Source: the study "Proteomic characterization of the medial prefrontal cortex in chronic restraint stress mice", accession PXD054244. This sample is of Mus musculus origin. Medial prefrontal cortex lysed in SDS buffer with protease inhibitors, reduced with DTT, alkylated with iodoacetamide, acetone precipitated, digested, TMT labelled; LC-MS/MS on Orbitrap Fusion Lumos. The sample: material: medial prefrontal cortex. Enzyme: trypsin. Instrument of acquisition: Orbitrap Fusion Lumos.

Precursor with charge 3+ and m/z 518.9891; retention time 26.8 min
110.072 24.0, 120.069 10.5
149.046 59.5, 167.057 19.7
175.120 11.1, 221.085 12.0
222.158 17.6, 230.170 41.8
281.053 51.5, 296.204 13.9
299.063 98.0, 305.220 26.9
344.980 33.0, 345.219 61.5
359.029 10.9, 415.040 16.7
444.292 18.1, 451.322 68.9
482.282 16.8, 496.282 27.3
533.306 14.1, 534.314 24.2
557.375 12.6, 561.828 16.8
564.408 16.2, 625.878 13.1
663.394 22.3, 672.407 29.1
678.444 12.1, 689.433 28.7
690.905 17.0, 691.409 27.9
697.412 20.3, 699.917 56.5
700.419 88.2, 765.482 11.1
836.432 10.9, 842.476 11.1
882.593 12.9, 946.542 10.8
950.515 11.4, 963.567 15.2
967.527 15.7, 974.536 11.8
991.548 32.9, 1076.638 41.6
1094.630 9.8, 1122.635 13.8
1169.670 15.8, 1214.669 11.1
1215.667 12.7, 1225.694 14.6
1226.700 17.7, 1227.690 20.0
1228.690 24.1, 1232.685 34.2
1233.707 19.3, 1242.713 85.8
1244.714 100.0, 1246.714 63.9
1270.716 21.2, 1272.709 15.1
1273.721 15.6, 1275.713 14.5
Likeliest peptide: [+304.2071]-RLDTSNLK[+304.2071]
Assignment confidence: high
Formula: C55[13C]14H121N15[15N]4O20
Bonds covered: 6 of 7
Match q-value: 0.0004
Protein match: Rho guanine nucleotide exchange factor 12 (Arhgef12, Q8R4H2)
Location: 993-1000
Precursor neutral mass: 1553.945 Da
Fragment annotation: y1 = 451.322, y2 = 564.408, y3 = 678.444, y4 = 765.482, y7 = 1094.630, b3 = 689.433, b3(2+) = 345.219, b6 = 991.548, b6(2+) = 496.282, y6-18(2+) = 482.282, y7-18 = 1076.638, b2-17 = 557.375, b3-17 = 672.407, b6-17 = 974.536